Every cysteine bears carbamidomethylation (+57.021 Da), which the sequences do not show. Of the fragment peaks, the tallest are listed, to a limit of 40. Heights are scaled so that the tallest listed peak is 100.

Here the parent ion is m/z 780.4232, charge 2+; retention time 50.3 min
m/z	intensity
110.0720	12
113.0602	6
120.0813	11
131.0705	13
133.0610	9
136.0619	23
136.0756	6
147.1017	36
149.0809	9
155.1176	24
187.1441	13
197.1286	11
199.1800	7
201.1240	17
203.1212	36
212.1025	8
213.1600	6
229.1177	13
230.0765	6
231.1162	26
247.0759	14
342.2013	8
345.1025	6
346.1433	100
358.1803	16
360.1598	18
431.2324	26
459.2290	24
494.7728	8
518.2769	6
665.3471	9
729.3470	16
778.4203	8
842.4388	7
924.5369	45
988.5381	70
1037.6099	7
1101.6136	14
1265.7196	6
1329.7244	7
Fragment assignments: {"y4": 518.2769, "y8": 988.5381, "y8++": 494.7728, "y9": 1101.6136, "y11": 1329.7244, "b2": 231.1162, "b3": 346.1433, "b4": 459.2290, "y8-CH4SO": 924.5369, "a2": 203.1212, "a4": 431.2324, "internal-DI-CO": 201.1240, "internal-DI": 229.1177, "internal-MD": 247.0759, "internal-DII": 342.2013, "internal-PIM(ox)": 358.1803, "internal-MDI": 360.1598, "internal-PIM(ox)IEE": 729.3470}
Ranking:
  VMDIIPIM(ox)IEEIK, 0.65
Observed mass: 1558.832 Da

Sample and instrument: Protein cleavage by trypsin. Fragmentation was carried out by HCD, with Q Exactive HF as the instrument.